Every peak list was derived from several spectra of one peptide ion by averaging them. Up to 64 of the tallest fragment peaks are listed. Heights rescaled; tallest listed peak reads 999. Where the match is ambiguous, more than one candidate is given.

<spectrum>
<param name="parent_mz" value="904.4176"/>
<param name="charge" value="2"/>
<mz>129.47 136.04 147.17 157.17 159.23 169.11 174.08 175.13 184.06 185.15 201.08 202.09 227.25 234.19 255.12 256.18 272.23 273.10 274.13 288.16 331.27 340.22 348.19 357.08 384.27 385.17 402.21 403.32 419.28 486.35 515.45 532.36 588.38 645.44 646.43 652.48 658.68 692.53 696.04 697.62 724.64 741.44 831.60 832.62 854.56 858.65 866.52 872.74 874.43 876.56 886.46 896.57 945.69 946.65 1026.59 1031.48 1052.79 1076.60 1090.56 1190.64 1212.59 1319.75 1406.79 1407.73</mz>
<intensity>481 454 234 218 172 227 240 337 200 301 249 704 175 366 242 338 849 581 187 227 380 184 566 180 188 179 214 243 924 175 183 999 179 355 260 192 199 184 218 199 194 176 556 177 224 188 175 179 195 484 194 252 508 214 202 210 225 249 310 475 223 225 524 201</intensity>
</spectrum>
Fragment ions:
y1 +K 147.17
y2 +S 234.19
y3 +N 348.19
y4 +A 419.28
y5 +L 532.36
y6 +I 645.44
y7 +W 831.60
y8 +N 945.69
y9 +M 1076.60
y10 +N 1190.64
y11 +E 1319.75
y12 +S 1406.79
b2 +NS 202.09
b4 +AE 402.21
b2-H2O 184.06
b2-NH3 185.15
b3-H2O 255.12
b3-NH3 256.18
b4-H2O 384.27
a2 174.08
imm. W 159.23
y7 iso1 832.62
y8 iso1 946.65
y12 iso1 1407.73
Match: NSAESENMNWILANSK
Confidence: 99%
PTMs: none; Calculated monoisotopic mass: 1806.8207 Da; Share of listed intensity explained: 47%

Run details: The sample was taken from Zea mays. Peptide fragmentation: HCD. Fragments were measured at unit resolution, so match them within 0.5 m/z.